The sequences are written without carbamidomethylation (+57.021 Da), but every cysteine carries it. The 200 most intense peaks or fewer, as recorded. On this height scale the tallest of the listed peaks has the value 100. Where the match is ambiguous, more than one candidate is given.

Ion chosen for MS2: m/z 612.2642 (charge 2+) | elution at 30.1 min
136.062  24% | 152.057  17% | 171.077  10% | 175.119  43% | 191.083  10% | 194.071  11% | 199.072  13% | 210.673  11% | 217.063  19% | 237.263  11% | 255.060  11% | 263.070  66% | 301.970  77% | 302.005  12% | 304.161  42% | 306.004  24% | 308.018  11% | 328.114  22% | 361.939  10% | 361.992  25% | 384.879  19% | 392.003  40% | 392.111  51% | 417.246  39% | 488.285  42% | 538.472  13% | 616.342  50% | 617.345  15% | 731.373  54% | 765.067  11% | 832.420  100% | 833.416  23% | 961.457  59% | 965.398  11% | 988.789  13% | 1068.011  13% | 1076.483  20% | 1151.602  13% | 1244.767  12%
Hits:
- M[Oxidation]DETDQAIER (prob. 99%)
Backbone bonds with an ion: 9 of 9
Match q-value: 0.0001
Observed mass: 1222.514 Da
Peak labels:
832.420,y7
263.070,b2
961.457,y8
731.373,y6
392.111,b3
616.342,y5
175.119,y1
488.285,y4
304.161,y2
417.246,y3
833.416,y7 iso1
328.114,b3-64
1076.483,y9
617.345,y5 iso1
199.072,b2-64

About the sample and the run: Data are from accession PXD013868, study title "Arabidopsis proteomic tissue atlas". The sample was sourced from Arabidopsis thaliana. Proteins were proteolysed with trypsin. The instrument was Q Exactive HF, and the fragmentation method was HCD.